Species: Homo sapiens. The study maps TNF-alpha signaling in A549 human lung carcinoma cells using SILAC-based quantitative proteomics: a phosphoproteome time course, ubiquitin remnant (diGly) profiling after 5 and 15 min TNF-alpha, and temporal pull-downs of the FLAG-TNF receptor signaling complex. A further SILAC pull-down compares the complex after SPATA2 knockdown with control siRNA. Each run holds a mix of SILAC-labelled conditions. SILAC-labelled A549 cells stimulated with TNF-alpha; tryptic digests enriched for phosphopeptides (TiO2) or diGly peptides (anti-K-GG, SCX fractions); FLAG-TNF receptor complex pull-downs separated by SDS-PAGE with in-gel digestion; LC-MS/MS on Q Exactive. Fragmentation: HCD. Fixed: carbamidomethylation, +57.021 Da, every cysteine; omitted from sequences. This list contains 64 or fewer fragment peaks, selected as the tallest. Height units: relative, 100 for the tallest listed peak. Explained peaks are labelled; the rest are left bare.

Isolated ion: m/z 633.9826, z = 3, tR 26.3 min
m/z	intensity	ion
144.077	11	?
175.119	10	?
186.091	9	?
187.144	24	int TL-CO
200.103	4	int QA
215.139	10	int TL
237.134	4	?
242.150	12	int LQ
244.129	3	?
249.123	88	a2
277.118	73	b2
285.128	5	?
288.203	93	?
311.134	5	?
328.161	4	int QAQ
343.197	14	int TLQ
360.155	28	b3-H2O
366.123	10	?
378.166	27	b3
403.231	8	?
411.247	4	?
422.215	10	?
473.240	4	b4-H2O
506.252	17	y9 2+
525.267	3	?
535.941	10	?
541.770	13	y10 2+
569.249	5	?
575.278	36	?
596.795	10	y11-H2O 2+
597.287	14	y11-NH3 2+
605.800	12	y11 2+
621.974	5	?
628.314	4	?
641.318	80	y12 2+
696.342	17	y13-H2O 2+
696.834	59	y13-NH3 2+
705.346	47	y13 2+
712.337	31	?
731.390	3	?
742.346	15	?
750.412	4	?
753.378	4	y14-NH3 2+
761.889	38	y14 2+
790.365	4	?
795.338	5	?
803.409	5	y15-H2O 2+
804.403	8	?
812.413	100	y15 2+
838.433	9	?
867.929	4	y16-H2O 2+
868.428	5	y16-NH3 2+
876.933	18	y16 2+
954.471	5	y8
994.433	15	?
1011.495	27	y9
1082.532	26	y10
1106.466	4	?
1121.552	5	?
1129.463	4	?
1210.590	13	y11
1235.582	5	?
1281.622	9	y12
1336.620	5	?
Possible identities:
1) FETLQAQAGKHGDDLRN (prob. 0.99)
Formula: C80H126N26O28 | Monoisotopic mass: 1898.9235 Da | Bonds covered: 9 of 16 | Measured neutral mass: 1898.926 Da | Order taken from the database: K10-N17